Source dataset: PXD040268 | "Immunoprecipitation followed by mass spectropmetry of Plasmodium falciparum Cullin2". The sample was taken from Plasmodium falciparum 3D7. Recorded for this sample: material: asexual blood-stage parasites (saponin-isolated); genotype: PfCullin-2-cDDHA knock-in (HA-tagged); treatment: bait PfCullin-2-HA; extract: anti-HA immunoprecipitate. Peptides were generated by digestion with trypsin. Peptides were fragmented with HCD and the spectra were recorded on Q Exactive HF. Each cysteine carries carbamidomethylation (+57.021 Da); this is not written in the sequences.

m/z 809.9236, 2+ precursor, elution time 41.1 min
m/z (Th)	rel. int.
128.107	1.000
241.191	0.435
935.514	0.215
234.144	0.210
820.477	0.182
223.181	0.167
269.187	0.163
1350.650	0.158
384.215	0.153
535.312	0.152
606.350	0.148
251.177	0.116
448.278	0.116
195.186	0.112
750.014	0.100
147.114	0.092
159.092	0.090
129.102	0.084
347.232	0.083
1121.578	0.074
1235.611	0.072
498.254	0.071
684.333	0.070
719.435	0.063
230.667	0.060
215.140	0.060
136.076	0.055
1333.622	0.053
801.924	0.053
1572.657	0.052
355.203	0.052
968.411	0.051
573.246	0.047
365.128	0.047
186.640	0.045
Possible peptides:
1. [Acetyl]-LLDNWDTLASTLSK - 0.80
Neutral mass: 1617.833 Da
Labelled peaks:
y_1	147.11
y_2	234.14
y_3	347.23
y_4	448.28
y_5	535.31
y_6	606.35
y_7	719.44
y_8	820.48
y_9	935.51
y_10	1121.58
y_11	1235.61
y_12	1350.65
b_2	269.19
b_3	384.22
b_4	498.25
b_5	684.33
y_1-H2O	129.10
y_12-NH3	1333.62
b_2-H2O	251.18
a_1	128.11
a_2	241.19
internal-TL	215.14
Imm-W	159.09